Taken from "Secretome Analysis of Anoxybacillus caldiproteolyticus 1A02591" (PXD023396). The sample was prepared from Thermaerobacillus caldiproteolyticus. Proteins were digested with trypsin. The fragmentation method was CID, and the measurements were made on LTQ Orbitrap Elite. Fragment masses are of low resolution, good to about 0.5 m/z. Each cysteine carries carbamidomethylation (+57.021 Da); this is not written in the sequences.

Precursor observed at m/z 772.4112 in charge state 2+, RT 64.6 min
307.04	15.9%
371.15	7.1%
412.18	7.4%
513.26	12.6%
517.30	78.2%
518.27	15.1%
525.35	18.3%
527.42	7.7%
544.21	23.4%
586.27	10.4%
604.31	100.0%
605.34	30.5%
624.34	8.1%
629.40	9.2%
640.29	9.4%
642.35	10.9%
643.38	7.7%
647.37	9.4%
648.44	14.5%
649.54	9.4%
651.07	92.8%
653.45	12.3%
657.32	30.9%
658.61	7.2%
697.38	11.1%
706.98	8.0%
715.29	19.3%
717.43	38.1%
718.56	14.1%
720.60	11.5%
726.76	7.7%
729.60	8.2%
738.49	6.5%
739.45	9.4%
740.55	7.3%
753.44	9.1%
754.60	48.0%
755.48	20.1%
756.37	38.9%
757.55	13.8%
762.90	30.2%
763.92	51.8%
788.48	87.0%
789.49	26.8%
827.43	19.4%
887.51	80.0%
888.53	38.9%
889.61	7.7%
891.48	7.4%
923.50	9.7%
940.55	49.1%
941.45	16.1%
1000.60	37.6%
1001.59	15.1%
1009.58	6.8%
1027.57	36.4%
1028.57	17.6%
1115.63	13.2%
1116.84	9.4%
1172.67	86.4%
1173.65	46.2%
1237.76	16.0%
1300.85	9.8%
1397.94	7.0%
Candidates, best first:
#1 NEKGDIVALSPICK | 0.99
PTMs: only the fixed ones | Theoretical neutral mass: 1542.8076 Da | Precursor mass error: +0.2 ppm | Matched intensity: 75% | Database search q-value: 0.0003 | From protein: Menaquinol:cytochrome c reductase iron-sulfur subunit (HNR31_001821, A0A7W0BYJ4) | Species: Thermaerobacillus caldiproteolyticus
Assignments: 604.31 is y5 | 651.07 is y12²⁺ | 788.48 is y7 | 1172.67 is y11 | 887.51 is y8 | 517.30 is y4 | 940.55 is b9 | 1173.65 is y11 isotope | 756.37 is b7 | 888.53 is y8 isotope | 717.43 is y6 | 1000.60 is y9 | 1027.57 is b10 | 657.32 is b6 | 605.34 is y5 isotope | 789.49 is y7 isotope | 544.21 is b5 | 827.43 is b8 | 1028.57 is b10 isotope | 941.45 is b9 isotope | 1237.76 is b12 | 307.04 is y2 | 1001.59 is y9 isotope | 518.27 is y4 isotope | 718.56 is y6 isotope | 757.55 is b7 isotope | 1115.63 is y10 | 586.27 is y5-H2O | 1300.85 is y12 | 923.50 is b9-NH3 | 640.29 is b6-NH3 | 739.45 is b7-NH3 | 629.40 is a6 | 412.18 is b4-NH3 | 1009.58 is b10-H2O | 738.49 is b7-H2O